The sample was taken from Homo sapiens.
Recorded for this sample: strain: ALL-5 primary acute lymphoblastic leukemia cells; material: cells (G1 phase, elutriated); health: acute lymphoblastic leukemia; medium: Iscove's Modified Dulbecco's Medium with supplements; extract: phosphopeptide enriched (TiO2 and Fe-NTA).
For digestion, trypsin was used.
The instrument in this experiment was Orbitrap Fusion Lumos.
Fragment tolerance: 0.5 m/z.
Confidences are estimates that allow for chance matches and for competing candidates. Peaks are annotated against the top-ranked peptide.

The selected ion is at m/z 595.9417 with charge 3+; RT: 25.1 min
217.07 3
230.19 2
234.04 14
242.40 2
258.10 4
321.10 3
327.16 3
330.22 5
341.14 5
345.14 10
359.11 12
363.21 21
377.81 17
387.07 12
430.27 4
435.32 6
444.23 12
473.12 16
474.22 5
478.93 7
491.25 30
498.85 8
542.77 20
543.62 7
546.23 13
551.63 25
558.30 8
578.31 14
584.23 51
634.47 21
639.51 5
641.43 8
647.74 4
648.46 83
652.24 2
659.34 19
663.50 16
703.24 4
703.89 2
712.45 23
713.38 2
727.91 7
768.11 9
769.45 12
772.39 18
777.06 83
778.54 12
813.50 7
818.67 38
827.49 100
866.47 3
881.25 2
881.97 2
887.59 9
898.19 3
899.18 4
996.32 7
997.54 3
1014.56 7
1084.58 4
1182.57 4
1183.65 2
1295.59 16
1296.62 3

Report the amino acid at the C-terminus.
N = asparagine.

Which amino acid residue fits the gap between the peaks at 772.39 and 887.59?
Observed 115.20, residue mass 115.03, matched to aspartate (D).

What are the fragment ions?
y2 +TN: 234.04
y3 +E: 363.21
y4 +Q: 491.25
y7 +S(+79.97)QI: 899.18
b1 +(+229.16)-E: 359.11
b2 +A: 430.27
b3 +Q: 558.30
b4 +T: 659.34
b5 +L: 772.39
b6 +D: 887.59
b6²⁺: 444.23
b8 +S(+79.97)Q: 1182.57
b9 +I: 1295.59
b9²⁺: 648.46
b10²⁺ +Q: 712.45
b11²⁺ +E: 777.06
b12²⁺ +T: 827.49
y2-NH3: 217.07
y3-H2O: 345.14
y4-H2O: 473.12
y8-H2O: 996.32
b4-H2O: 641.43
b6-H2O²⁺: 435.32
b7-H3PO4²⁺: 478.93
b8-H3PO4: 1084.58
b8-H3PO4²⁺: 542.77
b9-H2O²⁺: 639.51
b10-H3PO4²⁺: 663.50
b10-H2O²⁺: 703.24
b11-H3PO4²⁺: 727.91
b11-H2O²⁺: 768.11
b12-H3PO4²⁺: 778.54
b12-H2O²⁺: 818.67
b8 M+1: 1183.65
b9 M+1: 1296.62

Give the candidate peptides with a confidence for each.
{"(+229.16)-EAQTLDS(+79.97)QIQETN": "99%"}

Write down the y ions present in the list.
y2, y3, y4 and y7.